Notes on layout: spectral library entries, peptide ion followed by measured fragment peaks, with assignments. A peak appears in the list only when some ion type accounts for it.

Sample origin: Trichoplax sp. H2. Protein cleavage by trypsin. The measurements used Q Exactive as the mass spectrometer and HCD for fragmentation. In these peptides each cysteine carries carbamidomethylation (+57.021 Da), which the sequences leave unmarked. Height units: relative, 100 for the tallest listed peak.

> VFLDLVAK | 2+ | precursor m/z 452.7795
72.08 <65> imm(V)
84.08 <7> imm(K-NH3)
86.10 <100> imm(L/I)
88.04 <4> imm(D)
120.08 <46> imm(F)
129.10 <11> y1-H2O
130.09 <1> y1-NH3
143.12 <2> internal VA-CO
147.11 <5> y1
171.11 <1> internal VA
185.16 <5> internal LV-CO
201.12 <2> y2-NH3
213.16 <2> internal LV
218.15 <8> y2
219.15 <29> a2
229.12 <2> internal LD
247.14 <7> b2
317.22 <2> y3
328.19 <1> internal DLV
342.20 <7> internal LDL
376.19 <4> internal FLD
430.30 <4> y4
475.26 <1> b4
545.33 <5> y5
658.41 <11> y6
Chance of being right: 90%
Not ruled out: VFLDIVAK (5%)

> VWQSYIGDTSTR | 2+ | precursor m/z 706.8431
101.07 <48> imm(Q)
136.08 <42> imm(Y)
159.09 <37> imm(W)
175.12 <31> y1
198.09 <9> internal QS-H2O
216.10 <18> internal QS
258.16 <44> a2
286.15 <100> b2
315.14 <22> internal WQ
414.21 <9> b3
464.24 <34> y4
483.24 <6> b4-H2O
555.26 <8> y10-H2O 2+
555.76 <11> y10-NH3 2+
636.29 <63> y6
749.37 <30> y7
912.44 <35> y8
999.47 <60> y9
1127.53 <42> y10
Chance of being right: 99%